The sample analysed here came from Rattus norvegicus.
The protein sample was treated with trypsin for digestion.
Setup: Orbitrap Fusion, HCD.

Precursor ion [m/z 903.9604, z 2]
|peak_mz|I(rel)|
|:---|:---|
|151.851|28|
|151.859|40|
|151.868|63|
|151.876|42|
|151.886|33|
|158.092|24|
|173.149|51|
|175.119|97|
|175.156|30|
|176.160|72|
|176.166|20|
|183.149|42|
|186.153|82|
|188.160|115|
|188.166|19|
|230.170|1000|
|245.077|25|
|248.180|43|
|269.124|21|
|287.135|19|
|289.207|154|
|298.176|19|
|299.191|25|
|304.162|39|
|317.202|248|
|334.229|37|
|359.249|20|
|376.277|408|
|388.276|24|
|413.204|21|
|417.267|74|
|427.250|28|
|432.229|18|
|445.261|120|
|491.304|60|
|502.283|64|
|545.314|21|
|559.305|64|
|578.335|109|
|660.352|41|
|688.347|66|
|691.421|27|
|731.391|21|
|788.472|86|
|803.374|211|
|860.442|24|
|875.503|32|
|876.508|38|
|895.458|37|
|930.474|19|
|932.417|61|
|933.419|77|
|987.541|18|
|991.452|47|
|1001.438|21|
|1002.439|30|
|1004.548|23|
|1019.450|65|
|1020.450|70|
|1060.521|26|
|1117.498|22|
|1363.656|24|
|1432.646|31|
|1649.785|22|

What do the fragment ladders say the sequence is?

Precursor record: m/z 903.9604 | charge 2+ | neutral mass 1805.906 Da.

y ions read from the C-terminal end; the starting point is water plus a proton (19.018):
y1 376.277: +357.259 = K(+229.16)
y2 491.304: +115.027 = D
y3 578.335: +87.031 = S
y4 691.421: +113.086 = L/I
y5 788.472: +97.051 = P
y6 875.503: +87.031 = S
y7 1004.548: +129.045 = E
From the end of the y ladder to the whole peptide (MH+): 802.37 = an open gap

b series read N-terminus first; origin at a proton (1.007):
b1 317.202: +316.195 = S with the terminal +229.16
b2 445.261: +128.059 = Q
b3 502.283: +57.022 = G
b4 559.305: +57.022 = G
b5 688.347: +129.042 = E
b6 803.374: +115.027 = D
b7 932.417: +129.043 = E
b8 1019.450: +87.033 = S

We match the spectrum to (+229.16)-SQGGEDESPLSDK(+229.16), calculated mass 1805.905 Da. Telling L from I takes more than these masses.

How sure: very strong
Peak assignments: 230.170 -> tag ion, 376.277 -> y1, 317.202 -> b1, 803.374 -> b6, 289.207 -> a1, 445.261 -> b2, 578.335 -> y3, 788.472 -> y5, 417.267 -> a2, 1020.450 -> b8 M+1, 688.347 -> b5, 1019.450 -> b8, 502.283 -> b3, 559.305 -> b4, 932.417 -> b7, 491.304 -> y2, 991.452 -> a8, 660.352 -> a5, 875.503 -> y6, 427.250 -> b2-H2O, 691.421 -> y4, 245.077 -> ED internal, 1004.548 -> y7, 413.204 -> PLSD internal, 1001.438 -> b8-H2O, 359.249 -> y1-NH3, 298.176 -> SPL internal